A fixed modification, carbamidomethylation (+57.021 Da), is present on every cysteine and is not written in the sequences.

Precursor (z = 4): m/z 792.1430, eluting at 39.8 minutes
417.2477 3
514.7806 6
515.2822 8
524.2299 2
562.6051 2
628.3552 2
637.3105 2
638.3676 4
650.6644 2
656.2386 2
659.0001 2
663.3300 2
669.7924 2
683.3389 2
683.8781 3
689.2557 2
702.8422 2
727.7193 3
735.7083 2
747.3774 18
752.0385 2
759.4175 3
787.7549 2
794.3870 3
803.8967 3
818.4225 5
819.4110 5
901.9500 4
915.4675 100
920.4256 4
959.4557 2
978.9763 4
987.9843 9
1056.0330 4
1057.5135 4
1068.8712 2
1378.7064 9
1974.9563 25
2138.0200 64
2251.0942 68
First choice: GVRPDLLTDQTSAHDPVN(+0.98)GYLPAGWSLER
Reliability: very likely
Next best: none
Modifications: deamidation on N18
Molecular formula: C139H213N39O46
Calculated mass: 3164.5527 Da
Error: -3.1 ppm
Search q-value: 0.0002
Protein match: Urocanate hydratase (hutU, B8H2R9)
Protein positions: 253-281
Stretches of unproven order: G1-L6, L7-D15, P16-V17, G24-S26, L27-R29
Annotation:
| m/z | ion |
|---|---|
| 417.25 | y3 |
| 514.78 | y9++ |
| 638.37 | b6 |
| 659.00 | b19+++ |
| 747.38 | y6 |
| 803.90 | b15++ |
| 818.42 | y7 |
| 901.95 | b17++ |
| 915.47 | y8 |
| 959.46 | b18++ |
| 978.98 | b19-H2O++ |
| 987.98 | b19++ |
| 1974.96 | b19 |
| 2138.02 | b20 |
| 2251.09 | b21 |

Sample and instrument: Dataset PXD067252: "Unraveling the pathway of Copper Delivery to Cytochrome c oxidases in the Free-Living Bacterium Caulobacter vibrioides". Species of origin: Caulobacter vibrioides NA1000. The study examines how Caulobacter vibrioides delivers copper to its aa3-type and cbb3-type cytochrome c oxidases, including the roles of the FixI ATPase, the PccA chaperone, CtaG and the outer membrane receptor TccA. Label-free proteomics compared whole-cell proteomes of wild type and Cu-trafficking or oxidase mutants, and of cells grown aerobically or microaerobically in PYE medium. Recorded for this sample: strain: NA1000; material: whole cells. Proteins were cut into peptides with trypsin. Instrument | timsTOF Pro.